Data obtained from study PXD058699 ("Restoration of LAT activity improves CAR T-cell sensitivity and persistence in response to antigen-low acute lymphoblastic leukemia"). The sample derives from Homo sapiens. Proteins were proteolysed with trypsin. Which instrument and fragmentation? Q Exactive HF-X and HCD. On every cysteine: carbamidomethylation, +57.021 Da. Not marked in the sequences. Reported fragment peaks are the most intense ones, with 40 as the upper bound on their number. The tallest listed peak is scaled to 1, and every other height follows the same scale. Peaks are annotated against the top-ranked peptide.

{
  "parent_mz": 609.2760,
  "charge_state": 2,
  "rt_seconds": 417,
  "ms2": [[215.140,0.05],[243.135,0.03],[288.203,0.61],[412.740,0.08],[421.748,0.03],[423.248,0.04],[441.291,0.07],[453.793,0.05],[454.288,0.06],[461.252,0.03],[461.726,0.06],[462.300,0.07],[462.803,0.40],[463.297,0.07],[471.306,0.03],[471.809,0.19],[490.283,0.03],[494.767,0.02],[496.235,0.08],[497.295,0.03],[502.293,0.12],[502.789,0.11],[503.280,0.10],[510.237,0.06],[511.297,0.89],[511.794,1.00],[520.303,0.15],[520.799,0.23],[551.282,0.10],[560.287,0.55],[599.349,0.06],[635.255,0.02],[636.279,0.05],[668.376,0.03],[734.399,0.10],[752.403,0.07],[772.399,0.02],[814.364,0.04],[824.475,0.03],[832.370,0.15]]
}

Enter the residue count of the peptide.
Length: 9 residues.

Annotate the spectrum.
288.203 [y2] | 502.293 [y4] | 599.349 [y5] | 461.726 [y7++] | 243.135 [y4-NH3++] | 668.376 [y6-H3PO4] | 824.475 [y7-H3PO4] | 412.740 [y7-H3PO4++] | 496.235 [y8-H3PO4++] | 832.370 [b7-H3PO4] | 560.287 [p-H3PO4++]

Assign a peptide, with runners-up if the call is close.
KS[+79.9663]RS[+79.9663]PVDLR, probability 99%

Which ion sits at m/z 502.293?
What appears at m/z 502.293 is y4, namely the last 4 residues (VDLR), charge 1+.

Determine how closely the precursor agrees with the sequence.
Error +0.7 ppm vs. calculated m/z 609.2756.